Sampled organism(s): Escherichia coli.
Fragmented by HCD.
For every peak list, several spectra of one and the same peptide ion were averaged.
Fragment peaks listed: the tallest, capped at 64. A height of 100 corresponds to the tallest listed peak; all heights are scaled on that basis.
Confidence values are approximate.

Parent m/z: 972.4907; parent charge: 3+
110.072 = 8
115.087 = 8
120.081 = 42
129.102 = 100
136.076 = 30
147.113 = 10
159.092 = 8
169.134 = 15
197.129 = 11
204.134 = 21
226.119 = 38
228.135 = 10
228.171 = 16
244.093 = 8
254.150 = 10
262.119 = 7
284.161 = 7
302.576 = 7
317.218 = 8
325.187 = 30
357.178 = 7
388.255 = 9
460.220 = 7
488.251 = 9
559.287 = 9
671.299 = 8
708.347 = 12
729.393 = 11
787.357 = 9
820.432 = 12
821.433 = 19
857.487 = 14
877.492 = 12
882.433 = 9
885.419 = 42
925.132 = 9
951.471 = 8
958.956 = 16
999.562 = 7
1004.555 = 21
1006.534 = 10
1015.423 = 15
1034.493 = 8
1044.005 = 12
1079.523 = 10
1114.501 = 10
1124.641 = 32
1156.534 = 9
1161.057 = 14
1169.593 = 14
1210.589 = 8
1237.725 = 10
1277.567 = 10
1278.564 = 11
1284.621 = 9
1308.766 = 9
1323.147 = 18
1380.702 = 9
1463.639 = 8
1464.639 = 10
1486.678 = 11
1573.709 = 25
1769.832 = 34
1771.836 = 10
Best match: (+43.01)-VKPQVYAGLFPVSSDDYEAFRDALGK
Match probability: 55%
Could also be: VK(+43.01)PQVYAGLFPVSSDDYEAFRDALGK (confidence 45%)
Localization is not certain.
Species: Escherichia coli
Assignments, assuming the first: 115.087 [a1+]; 120.081 [F immonium]; 129.102 [y1-H2O+]; 136.076 [Y immonium]; 147.113 [y1+]; 169.134 [internal PV-CO]; 197.129 [internal PV]; 204.134 [y2+]; 226.119 [internal PQ]; 228.135 [internal QV]; 254.150 [b2-NH3+]; 284.161 [internal PVS]; 317.218 [y3+]; 325.187 [internal PQV]; 357.178 [internal DALG]; 388.255 [y4+]; 488.251 [internal PQVY]; 559.287 [internal PQVYA]; 787.357 [y14++]; 877.492 [y8+]; 882.433 [y24+++]; 885.419 [y16++]; 925.132 [y25+++]; 958.956 [y17++]; 999.562 [b9+]; 1006.534 [y9+]; 1044.005 [y19++]; 1079.523 [y20++]; 1161.057 [y21++]; 1169.593 [y10+]; 1210.589 [y22++]; 1284.621 [y11+]; 1323.147 [y24++]; 1486.678 [y13+]; 1573.709 [y14+]; 1769.832 [y16+]